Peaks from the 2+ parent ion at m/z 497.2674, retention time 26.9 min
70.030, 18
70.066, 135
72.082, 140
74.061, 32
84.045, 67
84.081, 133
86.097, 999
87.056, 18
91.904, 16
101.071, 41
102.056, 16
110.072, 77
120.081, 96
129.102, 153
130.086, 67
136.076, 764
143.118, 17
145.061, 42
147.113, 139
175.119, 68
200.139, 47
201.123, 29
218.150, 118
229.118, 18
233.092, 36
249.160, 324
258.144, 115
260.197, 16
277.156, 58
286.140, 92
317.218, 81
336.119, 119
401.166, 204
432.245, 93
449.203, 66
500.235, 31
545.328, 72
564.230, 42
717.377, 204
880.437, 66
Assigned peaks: y1 +K at 147.11, y2 +A at 218.15, y3 +V at 317.22, y4 +D at 432.25, y5 +I at 545.33, y6 +D[+57.0215] at 717.38, y7 +Y at 880.44, b2 +LY at 277.16, b3 +D[+57.0215] at 449.20, y1-H2O at 129.10, y1-NH3 at 130.09, y2-H2O at 200.14, y2-NH3 at 201.12, a2 at 249.16, internal ID at 229.12, internal D[+57.0215]I-CO at 258.14, internal D[+57.0215]I at 286.14, internal YD[+57.0215] at 336.12, internal D[+57.0215]ID at 401.17, internal D[+57.0215]IDV at 500.24, internal YD[+57.0215]ID at 564.23, imm V at 72.08, imm K-NH3 at 84.08, imm L/I at 86.10, imm Y at 136.08
Likeliest peptide: LYD[+57.0215]IDVAK, probability 0.90
Chemical formula: C45H72N10O15; Share of listed intensity explained: 86%; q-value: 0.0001; From protein: Large ribosomal subunit protein uL23 (RPL23A, P62750); Protein positions: 116-123; Species: Homo sapiens; Precursor neutral mass: 992.520 Da; Order not fixed by the main ion series: none

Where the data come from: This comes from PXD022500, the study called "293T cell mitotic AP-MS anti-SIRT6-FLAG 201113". The sample originates from Homo sapiens. Recorded for this sample: strain: HEK293T; material: cells; treatment: paclitaxel (mitotic arrest); time: mitosis; medium: DMEM with 10% fetal bovine serum; extract: anti-FLAG immunoprecipitation, in-gel digest. Peptides were produced with trypsin as the protease. Run on Q Exactive HF, fragmented with HCD.